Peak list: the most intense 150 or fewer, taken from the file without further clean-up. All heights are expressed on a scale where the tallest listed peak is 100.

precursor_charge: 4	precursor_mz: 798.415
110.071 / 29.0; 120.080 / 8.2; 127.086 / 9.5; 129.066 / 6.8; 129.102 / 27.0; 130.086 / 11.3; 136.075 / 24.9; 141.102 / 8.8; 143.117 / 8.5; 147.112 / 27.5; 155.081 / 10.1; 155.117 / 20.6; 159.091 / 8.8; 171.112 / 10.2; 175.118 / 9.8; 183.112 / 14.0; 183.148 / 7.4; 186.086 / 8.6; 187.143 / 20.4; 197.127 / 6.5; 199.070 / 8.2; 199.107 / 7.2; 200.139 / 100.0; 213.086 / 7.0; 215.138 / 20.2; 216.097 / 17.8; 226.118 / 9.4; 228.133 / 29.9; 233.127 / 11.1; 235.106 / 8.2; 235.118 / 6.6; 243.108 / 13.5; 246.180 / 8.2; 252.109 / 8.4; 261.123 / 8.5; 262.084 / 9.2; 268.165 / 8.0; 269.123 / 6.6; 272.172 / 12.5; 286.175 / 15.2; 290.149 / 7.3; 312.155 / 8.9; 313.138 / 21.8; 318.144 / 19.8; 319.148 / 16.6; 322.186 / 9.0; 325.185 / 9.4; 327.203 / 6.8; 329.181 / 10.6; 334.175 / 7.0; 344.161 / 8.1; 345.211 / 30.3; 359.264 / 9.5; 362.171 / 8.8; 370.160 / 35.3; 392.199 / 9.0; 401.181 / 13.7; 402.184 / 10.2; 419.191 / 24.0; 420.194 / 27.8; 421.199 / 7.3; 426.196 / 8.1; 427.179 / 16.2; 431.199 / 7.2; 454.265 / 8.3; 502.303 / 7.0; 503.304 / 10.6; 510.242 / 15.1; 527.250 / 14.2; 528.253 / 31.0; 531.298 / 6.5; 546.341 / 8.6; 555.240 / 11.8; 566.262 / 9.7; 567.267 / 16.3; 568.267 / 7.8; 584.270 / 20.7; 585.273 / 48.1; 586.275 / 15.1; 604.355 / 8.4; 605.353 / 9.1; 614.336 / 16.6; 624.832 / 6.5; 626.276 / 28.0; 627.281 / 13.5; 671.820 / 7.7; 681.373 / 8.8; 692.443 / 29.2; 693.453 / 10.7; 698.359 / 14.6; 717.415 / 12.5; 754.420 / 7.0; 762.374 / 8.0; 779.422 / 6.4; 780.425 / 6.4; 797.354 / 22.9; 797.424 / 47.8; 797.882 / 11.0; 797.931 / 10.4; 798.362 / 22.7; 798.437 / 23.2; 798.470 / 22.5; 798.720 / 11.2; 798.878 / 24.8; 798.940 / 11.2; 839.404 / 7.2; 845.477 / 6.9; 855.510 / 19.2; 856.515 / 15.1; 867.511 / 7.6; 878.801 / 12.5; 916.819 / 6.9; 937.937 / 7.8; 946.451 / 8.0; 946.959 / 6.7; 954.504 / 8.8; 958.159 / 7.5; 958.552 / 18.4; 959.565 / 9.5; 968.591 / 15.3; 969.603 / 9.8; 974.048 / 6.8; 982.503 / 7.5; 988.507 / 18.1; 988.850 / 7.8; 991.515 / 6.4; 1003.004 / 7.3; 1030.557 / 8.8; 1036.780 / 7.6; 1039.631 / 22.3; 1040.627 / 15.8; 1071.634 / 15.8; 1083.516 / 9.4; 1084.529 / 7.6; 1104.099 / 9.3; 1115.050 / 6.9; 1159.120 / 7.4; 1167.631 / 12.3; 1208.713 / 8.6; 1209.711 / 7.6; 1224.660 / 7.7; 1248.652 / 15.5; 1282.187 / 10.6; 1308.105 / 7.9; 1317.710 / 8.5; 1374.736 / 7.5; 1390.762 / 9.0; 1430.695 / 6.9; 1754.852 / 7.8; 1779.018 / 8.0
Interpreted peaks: y1 +K 147.112; y3 +PT 345.211; y7 717.415; y8 +Q 845.477; y9 +L 958.552; y10 +I 1071.634; y11 +H 1208.713; y18²⁺ 974.048; y21²⁺ +QQM 1167.631; y26³⁺ 954.504; b2 +NI 228.133; b3 +T 329.181; y1-H2O 129.102; y1-NH3 130.086; y3-H2O 327.203; y19-H2O²⁺ 1030.557; y21-NH3²⁺ 1159.120; b3-NH3 312.155; b4-NH3 426.196; a2 200.139; internal AHI 322.186; imm H 110.071; y11+i 1209.711
Candidate: NITNNADIQQMNRPSNVAHILQTLSAPTK with an M+1 precursor - long shot; else NITNNADIQQMNRPSN(+0.98)VAHILQTLSAPTK - long shot; else NITNNADIQQMN(+0.98)RPSNVAHILQTLSAPTK - long shot; else NITNNADIQQ(+0.98)MNRPSNVAHILQTLSAPTK - long shot
Measured neutral mass: 3189.631 Da (M+1 peak)

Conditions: Sample from Homo sapiens. Conditions of this sample: clinical group: histologically normal; time: adult; material: CD8+ T cells; extract: SDS-PAGE gel protein fractionation; method: gel fractionation, LTQ Orbitrap Elite; fraction: 07. Digestion protease: trypsin. Spectra were acquired by HCD fragmentation.